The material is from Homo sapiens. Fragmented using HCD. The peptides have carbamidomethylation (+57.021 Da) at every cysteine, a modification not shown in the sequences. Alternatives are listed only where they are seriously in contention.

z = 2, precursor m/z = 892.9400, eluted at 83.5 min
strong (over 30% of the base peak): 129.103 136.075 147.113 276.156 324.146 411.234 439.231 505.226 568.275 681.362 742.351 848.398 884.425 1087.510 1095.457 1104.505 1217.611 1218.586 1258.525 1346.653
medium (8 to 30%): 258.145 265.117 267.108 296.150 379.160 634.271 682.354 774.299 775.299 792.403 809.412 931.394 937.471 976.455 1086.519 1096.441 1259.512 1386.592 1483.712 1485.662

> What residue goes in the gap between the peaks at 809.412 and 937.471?
Between the peaks lies a gap of 128.059, matching glutamine (Q), for which the residue mass is 128.059.

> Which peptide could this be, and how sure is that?
STIHELQQTLENDEK
Est. probability: 99%

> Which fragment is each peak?
y1-H2O = 129.103, y1 = 147.113, y2-H2O = 258.145, internal HE = 267.108, y2 = 276.156, a4 = 411.234, b4 = 439.231, y4 = 505.226, b5 = 568.275, y5 = 634.271, b6 = 681.362, y12++ = 742.351, b7-NH3 = 792.403, b7 = 809.412, y7 = 848.398, parent-NH3++ = 884.425, b8 = 937.471, y8 = 976.455, y9-H2O = 1086.519, y9-NH3 = 1087.510, y9 = 1104.505, y10 = 1217.611, y11 = 1346.653, y12 = 1483.712